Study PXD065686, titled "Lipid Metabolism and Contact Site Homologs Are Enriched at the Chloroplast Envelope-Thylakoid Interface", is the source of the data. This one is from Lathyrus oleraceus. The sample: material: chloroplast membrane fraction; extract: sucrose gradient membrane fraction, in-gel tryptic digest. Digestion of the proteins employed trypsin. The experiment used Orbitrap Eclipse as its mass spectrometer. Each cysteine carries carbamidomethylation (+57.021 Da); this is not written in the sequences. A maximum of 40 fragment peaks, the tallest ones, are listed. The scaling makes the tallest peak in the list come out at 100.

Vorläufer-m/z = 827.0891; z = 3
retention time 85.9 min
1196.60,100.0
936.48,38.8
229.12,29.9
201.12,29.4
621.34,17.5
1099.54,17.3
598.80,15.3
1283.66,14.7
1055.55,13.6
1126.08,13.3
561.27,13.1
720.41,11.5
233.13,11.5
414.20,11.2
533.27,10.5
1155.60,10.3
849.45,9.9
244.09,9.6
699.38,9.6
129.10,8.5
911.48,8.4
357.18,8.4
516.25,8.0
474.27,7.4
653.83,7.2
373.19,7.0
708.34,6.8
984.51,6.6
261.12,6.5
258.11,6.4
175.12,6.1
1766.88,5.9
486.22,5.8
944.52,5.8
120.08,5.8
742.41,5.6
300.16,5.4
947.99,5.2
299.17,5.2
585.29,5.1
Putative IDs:
#1 VEAGEVKPTPFQPYSEVFGIER (99%)
Mods: none; Molecular formula: C114H171N27O35; Calculated mass: 2478.2431 Da; Precursor error: +1.0 ppm; Intensity explained: 78%; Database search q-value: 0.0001; Organism: Pisum sativum; Precursor neutral mass: 2478.245 Da; Stretches of unproven order: V1-E2, P8-T9, P10-F11, G19-E21
Ion assignments: 1196.60 -> y10, 936.48 -> y8, 229.12 -> b2, 201.12 -> a2, 621.34 -> y5, 1099.54 -> y9, 598.80 -> y10++, 1283.66 -> b12, 1126.08 -> y20++, 720.41 -> y6, 233.13 -> int PY-CO, 1155.60 -> b11, 849.45 -> y7, 911.48 -> b9, 357.18 -> b4, 474.27 -> y4, 653.83 -> y11-H2O++, 373.19 -> int PFQ, 261.12 -> int PY, 258.11 -> int EAG, 175.12 -> y1, 1766.88 -> y15, 486.22 -> b5, 120.08 -> imm(F), 300.16 -> b3, 947.99 -> y16++, 585.29 -> b6